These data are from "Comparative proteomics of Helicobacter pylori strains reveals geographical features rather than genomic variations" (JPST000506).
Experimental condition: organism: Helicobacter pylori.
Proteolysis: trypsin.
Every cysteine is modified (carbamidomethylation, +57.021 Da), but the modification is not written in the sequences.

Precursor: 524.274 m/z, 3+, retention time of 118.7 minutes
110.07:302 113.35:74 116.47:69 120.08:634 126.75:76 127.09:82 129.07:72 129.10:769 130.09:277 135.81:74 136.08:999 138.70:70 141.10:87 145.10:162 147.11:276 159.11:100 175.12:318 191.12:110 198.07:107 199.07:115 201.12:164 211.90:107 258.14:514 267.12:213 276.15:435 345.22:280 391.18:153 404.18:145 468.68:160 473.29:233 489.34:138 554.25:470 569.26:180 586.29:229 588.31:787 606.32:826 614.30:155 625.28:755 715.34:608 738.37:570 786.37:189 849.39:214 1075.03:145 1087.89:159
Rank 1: KQSVYVQLAYDEK
Confidence in the match: firm, 99%
Modified residues: none; Molecular formula: C71H111N17O23; Bonds covered: 7 of 12; Protein match: Small ribosomal subunit protein uS8 (rpsH, P66621); Location: 56-68; Residues whose order the peaks leave open: K1-Y5, V6-Q7
Peak assignments:
| m/z | ion |
|---|---|
| 136.08 | Y immonium |
| 606.32 | b5 |
| 588.31 | b5-H2O |
| 129.10 | y1-H2O |
| 625.28 | y5 |
| 120.08 | b2-H2O^2+ |
| 738.37 | y6 |
| 258.14 | y2-H2O |
| 554.25 | y4 |
| 276.15 | y2 |
| 130.09 | y1-NH3 |
| 147.11 | y1 |
| 849.39 | y7-NH3 |
| 391.18 | y3 |